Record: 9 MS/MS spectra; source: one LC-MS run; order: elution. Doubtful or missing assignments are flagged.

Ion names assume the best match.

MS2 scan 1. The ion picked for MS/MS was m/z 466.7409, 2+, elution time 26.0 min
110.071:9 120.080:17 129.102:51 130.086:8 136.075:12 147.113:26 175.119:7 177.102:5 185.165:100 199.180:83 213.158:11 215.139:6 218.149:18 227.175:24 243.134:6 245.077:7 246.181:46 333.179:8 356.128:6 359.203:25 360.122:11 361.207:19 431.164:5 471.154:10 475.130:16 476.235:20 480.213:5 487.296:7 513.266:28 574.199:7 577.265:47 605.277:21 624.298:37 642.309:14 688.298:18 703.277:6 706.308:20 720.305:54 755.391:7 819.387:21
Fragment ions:
* 147.113 = y1
* 218.149 = y2
* 333.179 = y3
* 480.213 = y4
* 577.265 = y5
* 706.308 = y6
* 819.387 = y7
* 227.175 = b2
* 129.102 = y1-H2O
* 130.086 = y1-NH3
* 513.266 = y5-CH4SO
* 642.309 = y6-CH4SO
* 688.298 = y6-H2O
* 755.391 = y7-CH4SO
* 199.180 = a2
* 360.122 = int(PM[+15.9949]D)
Shortlist:
#1 IIEPM[+15.9949]DAK, 99%
Molecular formula: C40H69N9O14S | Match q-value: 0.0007 | Residues whose order the peaks leave open: none

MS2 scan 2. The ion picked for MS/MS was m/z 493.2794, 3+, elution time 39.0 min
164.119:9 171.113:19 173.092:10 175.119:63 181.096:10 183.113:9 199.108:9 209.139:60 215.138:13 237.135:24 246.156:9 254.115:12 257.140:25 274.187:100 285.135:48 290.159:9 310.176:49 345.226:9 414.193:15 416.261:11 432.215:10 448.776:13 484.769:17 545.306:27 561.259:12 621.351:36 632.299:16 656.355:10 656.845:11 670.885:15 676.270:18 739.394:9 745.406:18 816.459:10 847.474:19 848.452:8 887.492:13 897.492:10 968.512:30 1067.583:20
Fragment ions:
* 175.119 = y1
* 274.187 = y2
* 621.351 = y11 2+
* 670.885 = y12 2+
* 237.135 = b2
* 545.306 = b10 2+
* 290.159 = b3-H2O
* 209.139 = a2
* 171.113 = int(VA)
* 173.092 = int(AT)
* 215.138 = int(TL)
Shortlist:
#1 HVATVTLNRPDVR, 90%
Molecular formula: C63H108N22O19 | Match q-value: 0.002 | Residues whose order the peaks leave open: A3-P10

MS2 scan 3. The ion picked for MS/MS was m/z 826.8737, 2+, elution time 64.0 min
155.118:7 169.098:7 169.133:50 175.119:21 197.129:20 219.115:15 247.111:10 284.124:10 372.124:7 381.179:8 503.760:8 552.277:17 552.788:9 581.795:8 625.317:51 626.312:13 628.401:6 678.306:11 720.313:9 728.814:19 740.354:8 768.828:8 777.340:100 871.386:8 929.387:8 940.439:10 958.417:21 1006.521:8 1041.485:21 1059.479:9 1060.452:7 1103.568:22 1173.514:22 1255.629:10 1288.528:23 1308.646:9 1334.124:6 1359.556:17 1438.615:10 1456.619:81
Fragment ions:
* 175.119 = y1
* 625.317 = y5
* 740.354 = y6
* 871.386 = y7
* 958.417 = y8
* 1059.479 = y9
* 1173.514 = y10
* 1288.528 = y11
* 1359.556 = y12
* 1456.619 = y13
* 728.814 = y13 2+
* 777.340 = y14 2+
* 197.129 = b2
* 1438.615 = y13-H2O
* 720.313 = y13-NH3 2+
* 768.828 = y14-NH3 2+
* 678.306 = b7-NH3
* 169.133 = a2
* 169.098 = int(PA)
* 284.124 = int(PAD)
* 381.179 = int(PPAD)
Shortlist:
#1 VPPADNTSMDGYVMR, 99%
Molecular formula: C69H109N19O24S2 | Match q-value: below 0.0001 | Residues whose order the peaks leave open: G11-M14

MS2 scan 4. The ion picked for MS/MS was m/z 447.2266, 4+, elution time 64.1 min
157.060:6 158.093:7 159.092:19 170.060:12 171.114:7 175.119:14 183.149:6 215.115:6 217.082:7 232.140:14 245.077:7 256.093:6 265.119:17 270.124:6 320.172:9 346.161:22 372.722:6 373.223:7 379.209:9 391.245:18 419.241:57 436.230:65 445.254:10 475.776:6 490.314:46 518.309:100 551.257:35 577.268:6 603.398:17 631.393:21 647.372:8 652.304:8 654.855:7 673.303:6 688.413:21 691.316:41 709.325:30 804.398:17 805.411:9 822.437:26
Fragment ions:
* 822.437 = y7
* 475.776 = y8 2+
* 805.411 = y7-NH3
* 265.119 = a2
* 159.092 = W immonium
Shortlist:
#1 YEWDEIKPQVDHVK, 60%
#2 something else, 40%
Apparently also in the isolation window: RYVVLGTDGFGR [z=3] - y1 175.119, y2 232.140, b2 320.172, y3 379.209, b3 419.241, y4 436.230, b4 518.309, y5 551.257, b5 631.393, y6 652.304, b6 688.413, y7 709.325

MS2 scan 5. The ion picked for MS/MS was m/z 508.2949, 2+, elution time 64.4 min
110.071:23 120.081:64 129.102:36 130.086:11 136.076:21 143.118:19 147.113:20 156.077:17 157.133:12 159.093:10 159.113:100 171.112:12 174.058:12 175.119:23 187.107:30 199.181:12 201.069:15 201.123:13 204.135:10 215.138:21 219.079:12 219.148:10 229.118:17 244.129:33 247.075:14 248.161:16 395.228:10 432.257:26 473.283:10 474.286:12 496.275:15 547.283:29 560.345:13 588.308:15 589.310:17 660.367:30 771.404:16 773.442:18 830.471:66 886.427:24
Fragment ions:
* 147.113 = y1
* 204.135 = y2
* 560.345 = y6
* 229.118 = b2
* 129.102 = y1-H2O
* 130.086 = y1-NH3
* 187.107 = y2-NH3
* 201.123 = a2
Shortlist:
#1 IDVQGVSIGK, 90%
Molecular formula: C44H78N12O15 | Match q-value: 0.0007 | Residues whose order the peaks leave open: I1-D2, V3-Q4, G5-I8
Apparently also in the isolation window: MDFQTFTK [z=2] - b2 247.075, y2 248.161, y3 395.228, y4 496.275, y6 771.404, y7 886.427

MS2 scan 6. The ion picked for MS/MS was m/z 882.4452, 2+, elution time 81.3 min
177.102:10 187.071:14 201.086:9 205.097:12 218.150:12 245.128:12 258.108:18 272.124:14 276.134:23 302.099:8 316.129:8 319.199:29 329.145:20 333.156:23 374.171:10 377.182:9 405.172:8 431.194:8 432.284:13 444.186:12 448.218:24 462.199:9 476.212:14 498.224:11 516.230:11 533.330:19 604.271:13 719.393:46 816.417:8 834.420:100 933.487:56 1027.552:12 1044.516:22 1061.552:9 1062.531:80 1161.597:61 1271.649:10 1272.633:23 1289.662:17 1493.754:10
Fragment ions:
* 218.150 = y2
* 319.199 = y3
* 432.284 = y4
* 533.330 = y5
* 719.393 = y7
* 1061.552 = y10
* 272.124 = b3
* 329.145 = b4
* 476.212 = b5
* 604.271 = b6
* 816.417 = y8-NH3
* 1044.516 = y10-NH3
* 1271.649 = y12-NH3
* 448.218 = a5
* 258.108 = int(AEG)
* 333.156 = int(GFQ)
* 462.199 = int(EGFQ)
Shortlist:
#1 AAEGFQVEVNGETLTAK, 99%
Molecular formula: C76H122N20O28 | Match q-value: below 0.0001 | Residues whose order the peaks leave open: A1-E3, E8-N10, G11-E12, A16-K17

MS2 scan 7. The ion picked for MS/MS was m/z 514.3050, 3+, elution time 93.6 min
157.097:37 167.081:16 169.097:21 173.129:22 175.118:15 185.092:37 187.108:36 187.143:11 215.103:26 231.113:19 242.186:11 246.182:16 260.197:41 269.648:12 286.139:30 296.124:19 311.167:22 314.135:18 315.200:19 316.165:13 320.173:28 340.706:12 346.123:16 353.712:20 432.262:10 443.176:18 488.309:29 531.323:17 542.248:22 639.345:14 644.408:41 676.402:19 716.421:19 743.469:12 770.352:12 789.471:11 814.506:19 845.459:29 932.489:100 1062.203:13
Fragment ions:
* 676.402 = y6
* 789.471 = y7
* 269.648 = b4 2+
* 639.345 = b5
* 320.173 = b5 2+
* 311.167 = b5-H2O 2+
Shortlist:
#1 RPFHTIIPAFLTK, 90%
Molecular formula: C75H117N19O16 | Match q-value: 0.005 | Residues whose order the peaks leave open: R1-H4, P8-K13

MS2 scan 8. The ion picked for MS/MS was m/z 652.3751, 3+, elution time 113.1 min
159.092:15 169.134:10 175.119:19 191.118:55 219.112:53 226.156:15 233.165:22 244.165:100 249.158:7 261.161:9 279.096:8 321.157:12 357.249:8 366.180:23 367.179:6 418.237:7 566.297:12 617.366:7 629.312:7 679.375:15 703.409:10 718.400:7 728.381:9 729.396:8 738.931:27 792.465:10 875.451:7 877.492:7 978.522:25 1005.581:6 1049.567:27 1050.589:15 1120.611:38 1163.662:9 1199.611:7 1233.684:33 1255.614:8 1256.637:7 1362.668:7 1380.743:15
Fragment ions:
* 244.165 = y2
* 357.249 = y3
* 617.366 = y12 2+
* 703.409 = y14 2+
* 738.931 = y15 2+
* 219.112 = b2
* 366.180 = b3
* 226.156 = y2-H2O
* 191.118 = a2
* 233.165 = int(FI-CO)
* 261.161 = int(FI)
Shortlist:
#1 AFFIAATGRPGPVVVDIPK, 90%
Molecular formula: C93H147N23O23 | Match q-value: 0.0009 | Residues whose order the peaks leave open: A1-F2, A6-T7, G8-D16, P18-K19

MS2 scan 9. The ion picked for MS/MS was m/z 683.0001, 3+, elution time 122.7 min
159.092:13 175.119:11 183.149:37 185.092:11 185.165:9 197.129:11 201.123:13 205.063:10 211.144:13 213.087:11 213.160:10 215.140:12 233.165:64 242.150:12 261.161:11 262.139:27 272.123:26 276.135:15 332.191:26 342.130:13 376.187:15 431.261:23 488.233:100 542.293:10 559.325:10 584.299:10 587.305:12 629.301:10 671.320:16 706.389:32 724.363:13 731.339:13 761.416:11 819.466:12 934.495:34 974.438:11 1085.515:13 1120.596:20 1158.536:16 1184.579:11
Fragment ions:
* 262.139 = y2
* 488.233 = y4
* 587.305 = y5
* 724.363 = y6
* 1158.536 = y10
* 629.301 = y11 2+
* 731.339 = y13 2+
* 261.161 = b2
* 376.187 = b3
* 233.165 = a2
* 342.130 = int(PED)
Shortlist:
#1 IFDPLGM[+15.9949]VDTAFHVPEDK, 99%
Molecular formula: C93H139N21O29S | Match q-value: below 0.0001 | Residues whose order the peaks leave open: I1-F2, P4-L5, G6-M7, D9-F12, P15-E16, D17-K18
Apparently also in the isolation window: AAELQAGSSLSVDLFQVGQK [z=3] - b3 272.123, y3 332.191, y4 431.261, y6 706.389, y8 934.495, y10 1120.596

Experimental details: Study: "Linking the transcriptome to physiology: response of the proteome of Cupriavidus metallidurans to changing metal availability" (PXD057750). The sample analysed here came from Cupriavidus metallidurans CH34. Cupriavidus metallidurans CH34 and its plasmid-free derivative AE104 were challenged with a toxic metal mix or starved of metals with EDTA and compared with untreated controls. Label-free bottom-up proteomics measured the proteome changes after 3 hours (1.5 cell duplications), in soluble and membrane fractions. The sample: medium: Tris-buffered mineral salt medium with sodium gluconate. Peptides were produced with trypsin as the protease. Acquisition: HCD on Orbitrap Exploris 480.